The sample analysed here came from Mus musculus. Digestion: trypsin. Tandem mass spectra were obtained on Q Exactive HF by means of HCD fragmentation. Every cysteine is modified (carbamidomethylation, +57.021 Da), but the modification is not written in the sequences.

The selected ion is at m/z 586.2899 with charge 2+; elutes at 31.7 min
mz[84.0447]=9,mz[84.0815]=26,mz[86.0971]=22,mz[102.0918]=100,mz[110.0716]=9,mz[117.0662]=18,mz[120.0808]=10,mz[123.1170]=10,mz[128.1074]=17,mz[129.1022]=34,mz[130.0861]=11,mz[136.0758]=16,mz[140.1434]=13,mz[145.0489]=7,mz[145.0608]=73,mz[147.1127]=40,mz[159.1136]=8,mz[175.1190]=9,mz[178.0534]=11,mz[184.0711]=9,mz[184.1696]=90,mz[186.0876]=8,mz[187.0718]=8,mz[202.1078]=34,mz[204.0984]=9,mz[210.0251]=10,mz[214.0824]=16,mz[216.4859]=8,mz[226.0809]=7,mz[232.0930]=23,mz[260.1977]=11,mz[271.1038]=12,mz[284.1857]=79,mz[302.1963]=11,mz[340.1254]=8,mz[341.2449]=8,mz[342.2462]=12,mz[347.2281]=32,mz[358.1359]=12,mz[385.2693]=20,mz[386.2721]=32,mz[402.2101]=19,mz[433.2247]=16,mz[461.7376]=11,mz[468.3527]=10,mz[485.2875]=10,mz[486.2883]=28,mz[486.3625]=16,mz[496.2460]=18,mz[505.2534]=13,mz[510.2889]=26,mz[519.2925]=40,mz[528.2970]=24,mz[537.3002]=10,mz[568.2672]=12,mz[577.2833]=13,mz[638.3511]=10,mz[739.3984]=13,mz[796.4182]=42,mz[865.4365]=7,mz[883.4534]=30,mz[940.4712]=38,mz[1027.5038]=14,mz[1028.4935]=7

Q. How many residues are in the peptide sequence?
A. The peptide is 12 residues long.

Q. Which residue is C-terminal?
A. That is lysine (K).

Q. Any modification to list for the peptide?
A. The answer is no.

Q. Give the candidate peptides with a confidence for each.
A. SGSGSGTQYSLK
Probability correct: 0.90

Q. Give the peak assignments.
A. 145.0608 is b2 | 796.4182 is y7 | 147.1127 is y1 | 940.4712 is y9 | 129.1022 is y1-H2O | 347.2281 is y3 | 883.4534 is y8 | 510.2889 is y4 | 84.0815 is Imm-K-NH3 | 232.0930 is b3 | 86.0971 is Imm-L/I | 117.0662 is a2 | 214.0824 is b3-H2O | 136.0758 is Imm-Y | 433.2247 is y8-H2O^2 | 1027.5038 is y10 | 739.3984 is y6 | 505.2534 is y10-H2O^2 | 577.2833 is parent-H2O^2 | 358.1359 is b5-H2O | 271.1038 is b4-H2O | 130.0861 is y1-NH3 | 461.7376 is y9-H2O^2 | 260.1977 is y2 | 638.3511 is y5 | 204.0984 is a3 | 84.0447 is Imm-Q-NH3 | 865.4365 is y8-H2O